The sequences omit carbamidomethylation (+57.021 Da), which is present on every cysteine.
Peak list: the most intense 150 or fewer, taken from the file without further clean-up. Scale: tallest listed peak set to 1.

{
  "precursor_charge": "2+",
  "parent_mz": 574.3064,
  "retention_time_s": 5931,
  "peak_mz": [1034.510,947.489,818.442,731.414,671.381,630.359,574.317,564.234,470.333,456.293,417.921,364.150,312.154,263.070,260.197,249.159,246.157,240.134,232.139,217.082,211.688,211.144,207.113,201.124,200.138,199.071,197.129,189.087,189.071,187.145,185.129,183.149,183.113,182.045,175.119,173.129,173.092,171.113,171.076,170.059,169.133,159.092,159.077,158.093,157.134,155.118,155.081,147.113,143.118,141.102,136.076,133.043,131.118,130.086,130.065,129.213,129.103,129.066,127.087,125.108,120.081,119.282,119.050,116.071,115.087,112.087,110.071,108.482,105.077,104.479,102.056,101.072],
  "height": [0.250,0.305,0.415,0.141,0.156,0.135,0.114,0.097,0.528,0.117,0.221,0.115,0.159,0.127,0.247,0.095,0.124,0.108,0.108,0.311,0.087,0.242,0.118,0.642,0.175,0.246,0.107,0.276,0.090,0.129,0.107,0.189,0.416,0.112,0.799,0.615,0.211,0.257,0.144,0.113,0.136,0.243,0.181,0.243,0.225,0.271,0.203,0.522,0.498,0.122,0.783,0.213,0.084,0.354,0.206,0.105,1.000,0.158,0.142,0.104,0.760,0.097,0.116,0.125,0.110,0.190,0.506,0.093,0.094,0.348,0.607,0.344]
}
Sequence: LSESTCPLLK
Reliability: very strong, 99%
PTMs: only the fixed ones
Chemical formula: C49H86N12O17S
Precursor error: +2.4 ppm
Matched intensity: 36%
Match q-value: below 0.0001
Residues whose order the peaks leave open: P7-L8
Peak identities: y1-H2O at 129.103, b2 at 201.124, a2 at 173.129, imm E at 102.056, y4 at 470.333, y1 at 147.113, b2-H2O at 183.113, y7 at 818.442, y1-NH3 at 130.086, y8 at 947.489, y9 at 1034.510, y2 at 260.197, imm C(cam) at 133.043, b3-H2O at 312.154, y6 at 731.414, y5 at 630.359

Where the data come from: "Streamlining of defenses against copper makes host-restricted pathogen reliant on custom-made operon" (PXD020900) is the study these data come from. The biological material was derived from Bordetella bronchiseptica. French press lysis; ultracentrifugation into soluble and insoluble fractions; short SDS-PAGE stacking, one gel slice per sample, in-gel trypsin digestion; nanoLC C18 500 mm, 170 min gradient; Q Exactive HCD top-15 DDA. Sample conditions: material: cells; medium: Stainer-Scholte medium. Proteins were cut into peptides with trypsin. Acquisition was done on Q Exactive.